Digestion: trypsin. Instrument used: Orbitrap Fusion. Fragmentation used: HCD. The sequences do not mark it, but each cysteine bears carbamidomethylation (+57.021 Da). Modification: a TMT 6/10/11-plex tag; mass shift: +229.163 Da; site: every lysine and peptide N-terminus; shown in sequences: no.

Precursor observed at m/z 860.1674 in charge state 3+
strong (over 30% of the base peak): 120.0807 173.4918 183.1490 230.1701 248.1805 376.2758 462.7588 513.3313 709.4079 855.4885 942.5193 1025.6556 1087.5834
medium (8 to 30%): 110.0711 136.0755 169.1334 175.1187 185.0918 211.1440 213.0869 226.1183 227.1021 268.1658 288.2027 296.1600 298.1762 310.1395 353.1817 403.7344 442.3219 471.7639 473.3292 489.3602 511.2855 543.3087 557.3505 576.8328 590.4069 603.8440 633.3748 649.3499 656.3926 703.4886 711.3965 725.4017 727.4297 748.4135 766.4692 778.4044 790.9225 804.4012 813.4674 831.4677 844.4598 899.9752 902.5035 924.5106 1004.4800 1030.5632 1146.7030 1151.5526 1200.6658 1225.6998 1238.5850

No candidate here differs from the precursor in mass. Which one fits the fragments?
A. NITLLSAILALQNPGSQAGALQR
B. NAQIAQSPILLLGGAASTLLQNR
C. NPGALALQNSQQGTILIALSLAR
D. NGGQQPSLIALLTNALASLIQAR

Option B. The number of matched b and y ions is 1 for A, 11 for B, 1 for C and 1 for D.

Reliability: 0.99
What each peak is: tag ion at 230.17, y(11) at 1087.58, b(7) at 942.52, b(6) at 855.49, b(4) at 656.39, b(7)-H2O at 924.51, b(5) at 727.43, y(1) at 175.12, y(10) at 1030.56, b(3) at 543.31, y(7) at 831.47, y(8) at 902.50, y(12) at 1200.67, internal SPI at 298.18